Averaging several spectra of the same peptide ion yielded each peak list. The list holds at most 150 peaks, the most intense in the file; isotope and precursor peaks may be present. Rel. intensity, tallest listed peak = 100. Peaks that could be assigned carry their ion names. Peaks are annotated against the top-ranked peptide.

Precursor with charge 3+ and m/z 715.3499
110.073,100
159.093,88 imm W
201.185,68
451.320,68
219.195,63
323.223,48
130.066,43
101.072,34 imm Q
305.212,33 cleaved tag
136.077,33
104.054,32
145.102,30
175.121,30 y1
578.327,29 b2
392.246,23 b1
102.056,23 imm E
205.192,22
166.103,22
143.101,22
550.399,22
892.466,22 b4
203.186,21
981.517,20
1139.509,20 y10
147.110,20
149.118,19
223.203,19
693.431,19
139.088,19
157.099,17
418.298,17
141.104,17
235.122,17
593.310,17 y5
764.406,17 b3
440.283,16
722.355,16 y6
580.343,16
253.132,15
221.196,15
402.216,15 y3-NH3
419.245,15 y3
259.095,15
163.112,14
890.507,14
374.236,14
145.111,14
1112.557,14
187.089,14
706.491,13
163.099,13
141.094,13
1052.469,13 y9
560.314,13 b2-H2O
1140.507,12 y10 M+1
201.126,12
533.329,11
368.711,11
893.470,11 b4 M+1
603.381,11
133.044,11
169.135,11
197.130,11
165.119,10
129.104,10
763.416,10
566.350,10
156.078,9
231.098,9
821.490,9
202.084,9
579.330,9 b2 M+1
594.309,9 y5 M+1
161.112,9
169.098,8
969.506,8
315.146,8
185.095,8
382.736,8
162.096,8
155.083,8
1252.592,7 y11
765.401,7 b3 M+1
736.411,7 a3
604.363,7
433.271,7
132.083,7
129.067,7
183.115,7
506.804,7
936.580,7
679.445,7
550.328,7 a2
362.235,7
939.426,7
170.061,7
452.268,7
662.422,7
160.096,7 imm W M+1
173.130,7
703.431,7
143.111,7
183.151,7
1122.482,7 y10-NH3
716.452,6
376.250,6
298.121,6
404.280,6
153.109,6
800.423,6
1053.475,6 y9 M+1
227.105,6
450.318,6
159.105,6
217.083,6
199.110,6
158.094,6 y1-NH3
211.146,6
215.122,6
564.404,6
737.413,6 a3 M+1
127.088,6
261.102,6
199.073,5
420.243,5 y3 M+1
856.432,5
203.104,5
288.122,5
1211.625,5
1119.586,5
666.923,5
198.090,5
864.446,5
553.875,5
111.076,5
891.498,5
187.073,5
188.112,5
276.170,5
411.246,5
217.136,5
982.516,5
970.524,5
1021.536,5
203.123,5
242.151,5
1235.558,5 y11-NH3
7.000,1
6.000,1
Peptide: (itraq8)-SWWQLSNSEESSPFR [confident]
PTMs: an iTRAQ 8-plex tag on the N-terminus
Formula: C89[13C]7H138N25[15N]O30
Theoretical neutral mass: 2143.0277 Da
Share of listed intensity explained: 25%
Source protein: Phospholipase A1 (pldA, P0A921)
Location: 116-130
Order taken from the database: N7-E9, P13-F14

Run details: Sample: Escherichia coli. Which fragmentation method? HCD.